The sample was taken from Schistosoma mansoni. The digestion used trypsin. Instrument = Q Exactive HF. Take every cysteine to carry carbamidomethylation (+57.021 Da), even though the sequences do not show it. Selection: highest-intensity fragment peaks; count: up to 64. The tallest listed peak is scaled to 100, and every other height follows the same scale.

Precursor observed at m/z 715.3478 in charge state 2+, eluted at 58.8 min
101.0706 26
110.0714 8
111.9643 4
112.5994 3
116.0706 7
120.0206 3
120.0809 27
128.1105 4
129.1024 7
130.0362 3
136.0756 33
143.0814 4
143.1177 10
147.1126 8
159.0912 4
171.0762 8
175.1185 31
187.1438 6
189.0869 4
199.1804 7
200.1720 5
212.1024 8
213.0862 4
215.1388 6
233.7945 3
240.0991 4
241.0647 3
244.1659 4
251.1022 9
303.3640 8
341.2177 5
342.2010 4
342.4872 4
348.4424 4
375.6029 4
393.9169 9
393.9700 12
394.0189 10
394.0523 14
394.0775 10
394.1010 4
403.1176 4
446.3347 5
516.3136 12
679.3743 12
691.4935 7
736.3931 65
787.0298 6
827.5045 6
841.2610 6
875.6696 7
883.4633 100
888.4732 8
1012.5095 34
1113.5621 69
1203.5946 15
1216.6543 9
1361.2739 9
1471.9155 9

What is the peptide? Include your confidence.
STQTEFGYLLDR (very strong, 99%)

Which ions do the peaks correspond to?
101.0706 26 immonium Q
110.0714 8 unassigned
111.9643 4 unassigned
112.5994 3 unassigned
116.0706 7 unassigned
120.0206 3 unassigned
120.0809 27 immonium F
128.1105 4 unassigned
129.1024 7 unassigned
130.0362 3 unassigned
136.0756 33 immonium Y
143.0814 4 unassigned
143.1177 10 unassigned
147.1126 8 unassigned
159.0912 4 unassigned
171.0762 8 b2-H2O
175.1185 31 y1
187.1438 6 unassigned
189.0869 4 b2
199.1804 7 unassigned
200.1720 5 unassigned
212.1024 8 unassigned
213.0862 4 unassigned
215.1388 6 unassigned
233.7945 3 unassigned
240.0991 4 unassigned
241.0647 3 unassigned
244.1659 4 unassigned
251.1022 9 unassigned
303.3640 8 unassigned
341.2177 5 unassigned
342.2010 4 internal LLD
342.4872 4 unassigned
348.4424 4 unassigned
375.6029 4 unassigned
393.9169 9 unassigned
393.9700 12 unassigned
394.0189 10 unassigned
394.0523 14 unassigned
394.0775 10 unassigned
394.1010 4 unassigned
403.1176 4 unassigned
446.3347 5 unassigned
516.3136 12 y4
679.3743 12 y5
691.4935 7 unassigned
736.3931 65 y6
787.0298 6 unassigned
827.5045 6 unassigned
841.2610 6 unassigned
875.6696 7 unassigned
883.4633 100 y7
888.4732 8 unassigned
1012.5095 34 y8
1113.5621 69 y9
1203.5946 15 unassigned
1216.6543 9 unassigned
1361.2739 9 unassigned
1471.9155 9 unassigned